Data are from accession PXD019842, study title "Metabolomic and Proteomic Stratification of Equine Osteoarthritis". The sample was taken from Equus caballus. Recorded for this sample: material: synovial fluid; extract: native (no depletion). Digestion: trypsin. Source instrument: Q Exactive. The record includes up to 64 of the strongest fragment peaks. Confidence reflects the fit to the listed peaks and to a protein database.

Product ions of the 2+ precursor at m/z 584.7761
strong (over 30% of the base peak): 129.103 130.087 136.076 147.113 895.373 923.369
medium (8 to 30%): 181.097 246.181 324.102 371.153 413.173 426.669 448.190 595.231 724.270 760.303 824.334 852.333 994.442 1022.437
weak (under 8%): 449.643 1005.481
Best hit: YC(cam)DREQAVK
Confidence: firm, 99%
Modifications: carbamidomethylation on C2
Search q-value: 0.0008
What each peak is: 136.076 Imm-Y | 147.113 y1 | 130.087 y1-NH3 | 129.103 y1-H2O | 923.369 b7 | 895.373 a7 | 994.442 a8 | 852.333 b6 | 246.181 y2 | 1022.437 b8 | 426.669 b6(2+) | 824.334 a6 | 595.231 b4 | 324.102 b2 | 724.270 b5 | 1005.481 y8